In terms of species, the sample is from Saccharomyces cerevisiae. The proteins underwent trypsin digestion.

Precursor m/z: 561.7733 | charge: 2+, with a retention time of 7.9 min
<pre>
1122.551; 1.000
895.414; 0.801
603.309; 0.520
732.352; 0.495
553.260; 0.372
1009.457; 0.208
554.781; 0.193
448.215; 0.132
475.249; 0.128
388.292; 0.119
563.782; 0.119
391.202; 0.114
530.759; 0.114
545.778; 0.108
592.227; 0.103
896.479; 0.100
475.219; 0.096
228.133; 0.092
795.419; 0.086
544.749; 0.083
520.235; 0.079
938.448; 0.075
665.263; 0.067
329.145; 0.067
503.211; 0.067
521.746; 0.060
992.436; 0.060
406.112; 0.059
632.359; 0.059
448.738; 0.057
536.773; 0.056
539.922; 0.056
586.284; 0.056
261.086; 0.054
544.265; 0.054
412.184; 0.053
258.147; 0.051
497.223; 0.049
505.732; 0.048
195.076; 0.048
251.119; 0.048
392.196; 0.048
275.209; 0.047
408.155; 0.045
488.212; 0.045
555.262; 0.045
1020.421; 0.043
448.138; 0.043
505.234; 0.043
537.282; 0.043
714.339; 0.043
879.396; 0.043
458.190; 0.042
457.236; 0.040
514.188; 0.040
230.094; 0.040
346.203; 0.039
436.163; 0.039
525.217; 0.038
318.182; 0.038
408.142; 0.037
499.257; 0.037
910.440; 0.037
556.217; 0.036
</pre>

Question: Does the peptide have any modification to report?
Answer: Modifications to report: none.

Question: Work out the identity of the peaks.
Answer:
  346.203 y3
  475.249 y4
  603.309 y5
  732.352 y6
  895.414 y7
  448.215 y7(2+)
  1009.457 y8
  505.234 y8(2+)
  228.133 b2
  391.202 b3
  520.235 b4
  258.147 y2-17
  457.236 y4-18
  586.284 y5-17
  714.339 y6-18
  992.436 y8-17
  503.211 b4-17
  553.260 prec-17(2+)
  329.145 internal QEA
  458.190 internal EQEA
  505.732 y8(2+) iso1

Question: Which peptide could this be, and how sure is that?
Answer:
#1 INYEQEAQK (firm, 99%)

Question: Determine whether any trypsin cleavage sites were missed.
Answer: None present.